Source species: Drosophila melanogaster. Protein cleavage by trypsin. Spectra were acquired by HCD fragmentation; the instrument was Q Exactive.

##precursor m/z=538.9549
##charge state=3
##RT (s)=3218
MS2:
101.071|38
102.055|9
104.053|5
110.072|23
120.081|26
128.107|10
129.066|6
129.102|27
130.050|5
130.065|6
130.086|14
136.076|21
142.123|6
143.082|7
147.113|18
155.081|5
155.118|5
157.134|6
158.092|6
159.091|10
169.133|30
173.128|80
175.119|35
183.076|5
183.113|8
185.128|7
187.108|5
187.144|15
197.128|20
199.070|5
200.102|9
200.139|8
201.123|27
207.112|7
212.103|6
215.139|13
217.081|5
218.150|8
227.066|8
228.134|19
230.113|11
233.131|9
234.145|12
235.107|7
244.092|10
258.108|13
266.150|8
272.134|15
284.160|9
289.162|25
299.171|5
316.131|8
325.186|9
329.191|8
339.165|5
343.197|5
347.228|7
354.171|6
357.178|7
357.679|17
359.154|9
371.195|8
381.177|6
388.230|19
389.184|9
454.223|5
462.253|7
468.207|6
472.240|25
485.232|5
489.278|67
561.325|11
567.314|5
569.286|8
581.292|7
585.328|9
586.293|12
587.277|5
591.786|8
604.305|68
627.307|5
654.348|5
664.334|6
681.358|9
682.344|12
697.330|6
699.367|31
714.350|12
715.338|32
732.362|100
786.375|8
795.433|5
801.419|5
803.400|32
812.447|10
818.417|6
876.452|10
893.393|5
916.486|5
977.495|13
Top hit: LTQELNLAQDTVNR
ID confidence: 99%
Lower-ranked matches: -
Molecular formula: C67H115N21O25
Intensity explained: 67%
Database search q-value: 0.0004
Species: Drosophila melanogaster
Precursor neutral mass: 1613.843 Da
What each peak is: 175.119 y1, 289.162 y2, 388.230 y3, 489.278 y4, 604.305 y5, 732.362 y6, 803.400 y7, 916.486 y8, 215.139 b2, 343.197 b3, 472.240 b4, 585.328 b5, 699.367 b6, 812.447 b7, 158.092 y1-NH3, 272.134 y2-NH3, 586.293 y5-H2O, 587.277 y5-NH3, 714.350 y6-H2O, 715.338 y6-NH3, 357.679 y6-H2O++, 786.375 y7-NH3, 197.128 b2-H2O, 325.186 b3-H2O, 567.314 b5-H2O, 681.358 b6-H2O, 682.344 b6-NH3, 187.144 a2, 157.134 LA-CO internal, 173.128 TV-CO internal, 183.113 TV-H2O internal, 185.128 LA internal, 199.070 DT-H2O internal, 200.102 AQ internal, 200.139 LN-CO internal, 201.123 TV internal, 212.103 TQ-H2O internal, 217.081 DT internal, 228.134 LN internal, 230.113 TQ internal, 244.092 QD internal, 258.108 QE internal, 299.171 NLA internal, 339.165 ELN-H2O internal, 357.178 ELN internal, 359.154 TQE internal, 371.195 QEL internal, 485.232 QELN internal, 101.071 imm(Q), 102.055 imm(E)